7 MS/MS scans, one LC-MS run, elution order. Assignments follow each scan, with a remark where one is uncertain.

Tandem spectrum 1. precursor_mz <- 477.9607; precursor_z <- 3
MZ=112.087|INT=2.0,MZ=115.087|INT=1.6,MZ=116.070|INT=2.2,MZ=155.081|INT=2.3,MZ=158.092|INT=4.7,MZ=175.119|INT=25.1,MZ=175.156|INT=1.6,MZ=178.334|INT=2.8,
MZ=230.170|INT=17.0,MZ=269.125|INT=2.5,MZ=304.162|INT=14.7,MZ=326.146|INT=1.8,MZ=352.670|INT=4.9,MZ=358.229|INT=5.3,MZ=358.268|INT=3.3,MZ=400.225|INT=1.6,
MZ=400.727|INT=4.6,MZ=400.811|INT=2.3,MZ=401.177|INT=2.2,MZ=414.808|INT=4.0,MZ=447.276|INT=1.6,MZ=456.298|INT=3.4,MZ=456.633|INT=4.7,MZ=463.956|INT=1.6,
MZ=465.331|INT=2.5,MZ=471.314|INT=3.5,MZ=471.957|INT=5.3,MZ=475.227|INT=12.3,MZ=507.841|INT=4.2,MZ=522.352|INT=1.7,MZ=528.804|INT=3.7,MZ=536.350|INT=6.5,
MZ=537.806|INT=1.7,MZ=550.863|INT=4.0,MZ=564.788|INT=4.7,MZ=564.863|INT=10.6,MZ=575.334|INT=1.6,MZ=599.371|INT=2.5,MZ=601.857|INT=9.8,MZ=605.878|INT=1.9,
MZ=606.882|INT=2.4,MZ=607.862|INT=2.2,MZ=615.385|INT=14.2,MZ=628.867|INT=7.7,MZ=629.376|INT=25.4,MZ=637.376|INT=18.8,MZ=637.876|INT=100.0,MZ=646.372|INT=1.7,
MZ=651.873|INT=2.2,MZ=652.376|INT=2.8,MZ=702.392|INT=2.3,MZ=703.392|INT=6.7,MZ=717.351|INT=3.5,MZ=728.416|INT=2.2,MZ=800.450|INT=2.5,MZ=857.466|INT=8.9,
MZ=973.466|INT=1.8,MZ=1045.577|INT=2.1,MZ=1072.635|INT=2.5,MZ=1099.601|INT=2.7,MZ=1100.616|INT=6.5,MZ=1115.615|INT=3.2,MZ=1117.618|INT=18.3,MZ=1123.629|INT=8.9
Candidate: (+229.16)-KK(+229.16)LEGGGER
P(correct): 90%
Chemical formula: C56[13C]8H112N16[15N]2O18
Intensity explained: 33%
Protein match: Histone H1.10 (H1-10, Q92522)
Location: 119-127
Measured neutral mass: 1430.860 Da
Order taken from the database: none
Matched peaks:
mz,ion
112.087,immonium R-NH3
158.092,y1-NH3
175.119,y1
230.170,cleaved tag
304.162,y2
358.268,b1
401.177,y4-NH3
414.808,b3++
471.957,p-H2O+++
475.227,y5
507.841,b5++
528.804,y8-H2O++
536.350,b6++
537.806,y8++
564.863,b7++
629.376,b8++
717.351,y7

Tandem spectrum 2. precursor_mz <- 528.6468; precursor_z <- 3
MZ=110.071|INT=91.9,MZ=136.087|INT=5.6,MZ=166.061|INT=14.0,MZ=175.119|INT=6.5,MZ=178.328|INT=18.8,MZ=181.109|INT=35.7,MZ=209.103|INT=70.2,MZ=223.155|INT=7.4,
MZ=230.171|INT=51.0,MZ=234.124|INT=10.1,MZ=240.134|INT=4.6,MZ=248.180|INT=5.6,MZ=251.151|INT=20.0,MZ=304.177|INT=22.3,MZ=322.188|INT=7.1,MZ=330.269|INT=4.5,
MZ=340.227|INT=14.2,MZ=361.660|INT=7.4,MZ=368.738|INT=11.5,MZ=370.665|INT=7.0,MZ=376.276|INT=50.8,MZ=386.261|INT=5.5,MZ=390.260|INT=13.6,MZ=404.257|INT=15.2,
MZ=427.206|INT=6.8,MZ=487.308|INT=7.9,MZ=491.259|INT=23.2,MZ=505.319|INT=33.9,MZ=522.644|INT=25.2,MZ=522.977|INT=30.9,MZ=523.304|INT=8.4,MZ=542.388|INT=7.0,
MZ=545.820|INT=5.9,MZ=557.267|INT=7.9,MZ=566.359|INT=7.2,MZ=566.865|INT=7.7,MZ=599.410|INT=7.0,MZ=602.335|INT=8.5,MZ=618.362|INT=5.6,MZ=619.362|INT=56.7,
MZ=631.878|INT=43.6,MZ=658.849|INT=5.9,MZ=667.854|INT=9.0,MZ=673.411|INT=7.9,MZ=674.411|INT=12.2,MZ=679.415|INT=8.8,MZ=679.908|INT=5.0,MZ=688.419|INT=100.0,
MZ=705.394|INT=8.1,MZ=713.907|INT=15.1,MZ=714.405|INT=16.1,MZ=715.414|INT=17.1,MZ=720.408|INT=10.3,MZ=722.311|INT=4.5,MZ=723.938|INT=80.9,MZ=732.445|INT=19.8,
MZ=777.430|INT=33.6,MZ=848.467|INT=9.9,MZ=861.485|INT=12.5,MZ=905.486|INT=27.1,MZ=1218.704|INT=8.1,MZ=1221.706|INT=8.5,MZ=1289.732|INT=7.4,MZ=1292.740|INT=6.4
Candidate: HALK(+229.16)GAGTNEK(+229.16)
P(correct): 99%
Chemical formula: C63[13C]8H120N18[15N]2O20
Intensity explained: 71%
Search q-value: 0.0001
Protein match: Annexin A5 (ANXA5, P08758)
Location: 98-108
Measured neutral mass: 1582.919 Da
Order taken from the database: none
Matched peaks:
mz,ion
110.071,immonium H
181.109,a2
209.103,b2
230.171,cleaved tag
304.177,b3-H2O
322.188,b3
340.227,b4++
368.738,b5++
376.276,y1
404.257,b6++
487.308,y2-H2O
505.319,y2
522.644,p-H2O+++
522.977,p-NH3+++
542.388,internal ALK(+229.16)
599.410,internal ALK(+229.16)G
602.335,y3-NH3
619.362,y3
631.878,y8++
679.415,y9-H2O++
679.908,y9-NH3++
688.419,y9++
720.408,y4
723.938,y10++
777.430,y5
848.467,y6
905.486,y7

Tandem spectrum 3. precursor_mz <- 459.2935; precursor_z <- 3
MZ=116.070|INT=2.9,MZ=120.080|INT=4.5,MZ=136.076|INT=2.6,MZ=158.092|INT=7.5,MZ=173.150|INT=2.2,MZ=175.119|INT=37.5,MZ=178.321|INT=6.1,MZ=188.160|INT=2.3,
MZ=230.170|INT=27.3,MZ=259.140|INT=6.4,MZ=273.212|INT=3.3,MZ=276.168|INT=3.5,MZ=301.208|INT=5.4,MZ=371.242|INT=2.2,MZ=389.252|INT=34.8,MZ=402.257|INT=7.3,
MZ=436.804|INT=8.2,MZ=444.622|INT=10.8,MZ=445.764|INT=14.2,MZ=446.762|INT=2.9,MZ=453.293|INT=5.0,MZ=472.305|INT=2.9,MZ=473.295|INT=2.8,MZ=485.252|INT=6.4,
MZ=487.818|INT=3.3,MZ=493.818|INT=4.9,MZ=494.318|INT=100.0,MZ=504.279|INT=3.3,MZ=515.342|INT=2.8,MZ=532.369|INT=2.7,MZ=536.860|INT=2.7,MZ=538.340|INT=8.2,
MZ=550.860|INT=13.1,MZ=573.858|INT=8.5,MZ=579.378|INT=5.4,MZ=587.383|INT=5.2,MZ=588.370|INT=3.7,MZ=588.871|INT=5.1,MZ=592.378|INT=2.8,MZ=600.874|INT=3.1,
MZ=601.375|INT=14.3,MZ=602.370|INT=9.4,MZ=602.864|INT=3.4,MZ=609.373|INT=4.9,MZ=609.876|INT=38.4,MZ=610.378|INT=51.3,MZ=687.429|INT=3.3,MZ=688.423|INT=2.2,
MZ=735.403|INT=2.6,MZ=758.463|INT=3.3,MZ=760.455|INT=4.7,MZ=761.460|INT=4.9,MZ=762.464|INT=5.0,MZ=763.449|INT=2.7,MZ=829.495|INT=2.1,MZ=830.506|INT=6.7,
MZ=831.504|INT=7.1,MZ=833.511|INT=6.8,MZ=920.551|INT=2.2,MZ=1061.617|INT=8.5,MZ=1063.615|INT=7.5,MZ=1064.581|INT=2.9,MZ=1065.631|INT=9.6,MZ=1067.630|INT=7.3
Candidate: (+229.16)-ATLK(+229.16)DITR
P(correct): 99%
Chemical formula: C55[13C]8H112N14[15N]2O17
Intensity explained: 48%
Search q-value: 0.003
Protein match: ATP synthase F(1) complex subunit gamma, mitochondrial (ATP5F1C, P36542)
Location: 26-33
Measured neutral mass: 1374.859 Da
Termini: one end was not made by the enzyme
Order taken from the database: none
Matched peaks:
mz,ion
158.092,y1-NH3
175.119,y1
230.170,cleaved tag
259.140,y2-NH3
273.212,a1
276.168,y2
301.208,b1
371.242,y3-H2O
389.252,y3
402.257,b2
436.804,b4++
453.293,p-H2O+++
473.295,internal K(+229.16)D
487.818,y6++
494.318,b5++
504.279,y4
515.342,b3
538.340,y7++
550.860,b6++
592.378,b7-H2O++
687.429,internal TLK(+229.16)D

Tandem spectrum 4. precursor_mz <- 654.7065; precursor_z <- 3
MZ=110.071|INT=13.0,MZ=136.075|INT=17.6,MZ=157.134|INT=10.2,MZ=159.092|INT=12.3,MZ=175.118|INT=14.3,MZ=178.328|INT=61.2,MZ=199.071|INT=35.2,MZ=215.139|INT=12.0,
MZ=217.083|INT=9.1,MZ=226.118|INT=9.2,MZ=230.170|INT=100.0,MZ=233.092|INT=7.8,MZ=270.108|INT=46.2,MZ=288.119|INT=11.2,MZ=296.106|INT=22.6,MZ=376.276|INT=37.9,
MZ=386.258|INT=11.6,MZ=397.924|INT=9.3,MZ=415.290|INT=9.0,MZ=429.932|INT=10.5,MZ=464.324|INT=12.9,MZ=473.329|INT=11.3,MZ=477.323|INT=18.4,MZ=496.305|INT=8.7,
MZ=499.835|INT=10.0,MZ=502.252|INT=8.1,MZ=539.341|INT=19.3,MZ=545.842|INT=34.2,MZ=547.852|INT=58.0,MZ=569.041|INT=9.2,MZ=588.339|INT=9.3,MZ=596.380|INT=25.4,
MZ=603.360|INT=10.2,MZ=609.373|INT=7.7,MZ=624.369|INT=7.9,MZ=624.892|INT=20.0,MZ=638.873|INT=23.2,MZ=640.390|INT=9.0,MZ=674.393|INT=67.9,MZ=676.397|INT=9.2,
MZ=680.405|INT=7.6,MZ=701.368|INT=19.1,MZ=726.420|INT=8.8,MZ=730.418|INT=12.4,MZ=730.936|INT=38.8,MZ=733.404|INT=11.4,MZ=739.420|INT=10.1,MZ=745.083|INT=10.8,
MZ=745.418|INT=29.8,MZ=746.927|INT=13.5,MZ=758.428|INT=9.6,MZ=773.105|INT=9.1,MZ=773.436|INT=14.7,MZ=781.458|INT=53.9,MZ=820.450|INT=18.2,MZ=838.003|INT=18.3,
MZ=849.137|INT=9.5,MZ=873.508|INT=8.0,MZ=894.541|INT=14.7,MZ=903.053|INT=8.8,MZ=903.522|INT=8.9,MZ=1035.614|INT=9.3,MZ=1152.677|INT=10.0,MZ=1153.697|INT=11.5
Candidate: DTALTIAADK(+229.16)GHYK(+229.16)
P(correct): 99%
Chemical formula: C82[13C]8H146N20[15N]2O26
Intensity explained: 46%
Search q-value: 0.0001
Measured neutral mass: 1961.098 Da
Order taken from the database: D1-T2, K10-G11
Matched peaks:
mz,ion
110.071,immonium H
136.075,immonium Y
199.071,b2-H2O
217.083,b2
230.170,cleaved tag
270.108,b3-H2O
288.119,b3
376.276,y1
502.252,b5
539.341,y2
545.842,y5++
603.360,y6++
638.873,y7++
674.393,y8++
676.397,y3
730.936,y9++
781.458,y10++
838.003,y11++

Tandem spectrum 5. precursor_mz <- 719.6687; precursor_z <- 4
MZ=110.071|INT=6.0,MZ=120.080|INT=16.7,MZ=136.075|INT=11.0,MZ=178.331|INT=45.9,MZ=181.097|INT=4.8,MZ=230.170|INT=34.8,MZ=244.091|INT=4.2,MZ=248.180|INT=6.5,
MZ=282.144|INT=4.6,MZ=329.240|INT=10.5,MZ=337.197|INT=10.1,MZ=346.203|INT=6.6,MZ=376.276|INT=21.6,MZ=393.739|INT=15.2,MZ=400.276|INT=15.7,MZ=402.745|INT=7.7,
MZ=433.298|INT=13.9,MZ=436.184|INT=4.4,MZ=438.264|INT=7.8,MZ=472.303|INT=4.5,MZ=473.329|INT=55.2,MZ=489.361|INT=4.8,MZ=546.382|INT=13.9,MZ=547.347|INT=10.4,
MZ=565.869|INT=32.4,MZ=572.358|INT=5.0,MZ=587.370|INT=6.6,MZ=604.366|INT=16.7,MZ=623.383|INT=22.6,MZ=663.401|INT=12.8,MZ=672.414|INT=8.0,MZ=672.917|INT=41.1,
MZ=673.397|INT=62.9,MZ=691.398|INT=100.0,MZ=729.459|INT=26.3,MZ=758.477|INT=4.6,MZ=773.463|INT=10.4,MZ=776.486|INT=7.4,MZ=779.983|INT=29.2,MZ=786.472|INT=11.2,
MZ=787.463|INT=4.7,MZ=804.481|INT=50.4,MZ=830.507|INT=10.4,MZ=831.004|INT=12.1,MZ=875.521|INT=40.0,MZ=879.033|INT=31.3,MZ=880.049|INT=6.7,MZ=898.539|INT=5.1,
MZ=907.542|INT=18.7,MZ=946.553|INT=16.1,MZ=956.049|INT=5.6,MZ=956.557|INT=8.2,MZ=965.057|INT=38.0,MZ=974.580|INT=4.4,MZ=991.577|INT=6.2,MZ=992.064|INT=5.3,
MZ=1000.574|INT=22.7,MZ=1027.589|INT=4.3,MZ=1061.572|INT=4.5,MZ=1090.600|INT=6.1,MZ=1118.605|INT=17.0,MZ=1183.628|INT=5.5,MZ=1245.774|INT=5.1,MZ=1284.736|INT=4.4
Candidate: (+229.16)-VAFGSLAAN(+0.98)GPTTLVDK(+229.16)VSNPK(+229.16) selected as M+1
P(correct): 90%
Chemical formula: C121[13C]12H219N28[15N]3O38
Intensity explained: 72%
Protein match: Nuclear pore complex protein Nup50 (NUP50, Q9UKX7)
Location: 111-132
Measured neutral mass: 2874.646 Da (M+1 peak)
Order taken from the database: K17-S19
Matched peaks:
mz,ion
120.080,immonium F
230.170,cleaved tag
244.091,internal AN(+0.98)G
329.240,b1
376.276,y1
400.276,b2
473.329,y2
547.347,b3
565.869,y6++
572.358,internal VDK(+229.16)
587.370,y3
604.366,b4
623.383,y7++
663.401,a5
672.917,y8++
691.398,b5
729.459,y9++
776.486,a6
779.983,y10++
786.472,b6-H2O
804.481,b6
830.507,y11++
831.004,y11++ isotope
875.521,b7
879.033,y12++
898.539,y13-H2O++
907.542,y13++
946.553,b8
956.049,y14-H2O++
956.557,y14-H2O++ isotope
965.057,y14++
991.577,y15-H2O++
992.064,y15-NH3++
1000.574,y15++
1027.589,y16-NH3++
1118.605,b10

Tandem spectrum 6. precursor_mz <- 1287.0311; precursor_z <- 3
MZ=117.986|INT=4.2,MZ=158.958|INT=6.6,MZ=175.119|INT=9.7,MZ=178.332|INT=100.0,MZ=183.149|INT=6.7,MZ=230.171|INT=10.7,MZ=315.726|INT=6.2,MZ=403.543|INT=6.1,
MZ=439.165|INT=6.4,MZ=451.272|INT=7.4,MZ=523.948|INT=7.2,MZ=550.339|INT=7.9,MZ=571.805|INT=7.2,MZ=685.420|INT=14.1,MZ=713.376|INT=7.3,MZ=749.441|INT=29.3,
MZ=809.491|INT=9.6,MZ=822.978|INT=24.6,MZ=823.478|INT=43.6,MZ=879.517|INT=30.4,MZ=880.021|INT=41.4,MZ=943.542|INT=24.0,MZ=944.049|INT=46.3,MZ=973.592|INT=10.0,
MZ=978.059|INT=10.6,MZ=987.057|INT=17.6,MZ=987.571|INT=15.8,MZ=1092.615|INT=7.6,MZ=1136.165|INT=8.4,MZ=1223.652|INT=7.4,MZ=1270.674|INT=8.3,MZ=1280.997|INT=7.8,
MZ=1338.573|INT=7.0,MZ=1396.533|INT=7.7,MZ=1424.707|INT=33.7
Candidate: (+229.16)-QQNIK(+229.16)EGLQFIQSPLSYPGTQEQYAVYLR selected as M+2
P(correct): 90%
Chemical formula: C170[13C]8H276N42[15N]2O51
Intensity explained: 59%
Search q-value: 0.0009
Protein match: Zinc finger CCCH domain-containing protein 7A (ZC3H7A, Q8IWR0)
Location: 12-40
Measured neutral mass: 3858.071 Da (M+2 peak)
Order taken from the database: Q1-L8, P14-Y17, P18-A25, Y27-L28
Matched peaks:
mz,ion
175.119,y1
230.171,cleaved tag
451.272,y3
550.339,y4
685.420,b8++
749.441,b9++
822.978,b10++
823.478,b10++ isotope
879.517,b11++
880.021,b11++ isotope
943.542,b12++
944.049,b12++ isotope
978.059,b13-H2O++
987.057,b13++
1424.707,y12

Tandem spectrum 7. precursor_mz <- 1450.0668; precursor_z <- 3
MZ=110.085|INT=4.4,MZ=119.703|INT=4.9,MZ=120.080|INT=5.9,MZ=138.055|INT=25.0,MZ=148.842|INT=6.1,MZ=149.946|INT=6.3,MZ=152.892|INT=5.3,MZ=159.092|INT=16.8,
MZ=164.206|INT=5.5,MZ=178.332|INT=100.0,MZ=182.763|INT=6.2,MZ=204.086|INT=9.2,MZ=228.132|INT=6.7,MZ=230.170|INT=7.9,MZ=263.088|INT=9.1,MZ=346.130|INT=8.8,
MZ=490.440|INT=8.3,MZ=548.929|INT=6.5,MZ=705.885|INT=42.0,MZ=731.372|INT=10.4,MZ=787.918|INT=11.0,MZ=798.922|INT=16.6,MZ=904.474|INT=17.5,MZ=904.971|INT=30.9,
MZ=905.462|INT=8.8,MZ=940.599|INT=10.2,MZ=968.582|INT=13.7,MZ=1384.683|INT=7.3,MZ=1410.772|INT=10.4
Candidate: (+229.16)-RVLPC(+57.02)IPSEEWPNPPTLQEAGLSHTEVLFVQDLTDE selected as M+2
P(correct): 60%
Measured neutral mass: 4347.179 Da (M+2 peak)
Matched peaks:
mz,ion
120.080,immonium F
159.092,immonium W
230.170,cleaved tag
263.088,y2
346.130,y3-H2O
705.885,b10++
798.922,b11++
904.474,b13++
904.971,b13++ isotope
940.599,a6
968.582,b6
1410.772,b10

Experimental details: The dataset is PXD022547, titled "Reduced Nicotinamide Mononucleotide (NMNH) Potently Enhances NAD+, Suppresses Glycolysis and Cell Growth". Derived from Homo sapiens. The sample: material: cultured cells. Proteins were proteolysed with trypsin. Data were collected with HCD fragmentation on Orbitrap Fusion Lumos.